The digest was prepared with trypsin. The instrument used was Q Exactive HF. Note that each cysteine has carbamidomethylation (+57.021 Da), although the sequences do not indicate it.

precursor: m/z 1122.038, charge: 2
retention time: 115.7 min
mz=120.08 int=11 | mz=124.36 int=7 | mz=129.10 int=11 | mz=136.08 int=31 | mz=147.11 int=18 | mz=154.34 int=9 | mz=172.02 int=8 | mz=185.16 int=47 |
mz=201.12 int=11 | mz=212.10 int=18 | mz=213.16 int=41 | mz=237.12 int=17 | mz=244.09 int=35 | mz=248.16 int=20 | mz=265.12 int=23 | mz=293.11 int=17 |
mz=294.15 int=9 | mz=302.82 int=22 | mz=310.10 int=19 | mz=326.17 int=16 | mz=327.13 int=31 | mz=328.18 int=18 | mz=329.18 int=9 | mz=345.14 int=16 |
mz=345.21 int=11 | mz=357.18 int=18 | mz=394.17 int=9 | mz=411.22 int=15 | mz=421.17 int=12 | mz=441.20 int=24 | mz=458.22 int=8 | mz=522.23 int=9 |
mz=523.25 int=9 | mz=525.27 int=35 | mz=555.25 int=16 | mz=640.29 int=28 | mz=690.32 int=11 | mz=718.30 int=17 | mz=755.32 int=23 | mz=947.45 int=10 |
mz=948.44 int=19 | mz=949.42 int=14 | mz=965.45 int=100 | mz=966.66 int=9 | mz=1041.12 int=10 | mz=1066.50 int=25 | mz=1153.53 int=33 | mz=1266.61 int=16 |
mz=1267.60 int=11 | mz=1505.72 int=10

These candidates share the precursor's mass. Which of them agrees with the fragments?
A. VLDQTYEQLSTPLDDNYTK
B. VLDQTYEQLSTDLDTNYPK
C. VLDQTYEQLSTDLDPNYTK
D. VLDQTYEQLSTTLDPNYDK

Final answer: A, VLDQTYEQLSTPLDDNYTK.

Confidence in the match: very strong, 99%
Assigned peaks: y1+ 147.11, y2+ 248.16, y3+ 411.22, y4+ 525.27, y5+ 640.29, y6+ 755.32, y8+ 965.45, y9+ 1066.50, y10+ 1153.53, y11+ 1266.61, b2+ 213.16, b3+ 328.18, y1-H2O+ 129.10, y8-H2O+ 947.45, a2+ 185.16, internal LS 201.12, internal TY-CO 237.12, internal DQ 244.09, internal TY 265.12, internal YE 293.11, internal PLD 326.17, internal DQT-H2O 327.13, internal QLS 329.18, internal DQT 345.14, internal LDQ 357.18, internal YEQ 421.17, internal PLDD 441.20, internal LDQT 458.22, internal PLDDNY 718.30, immonium Y 136.08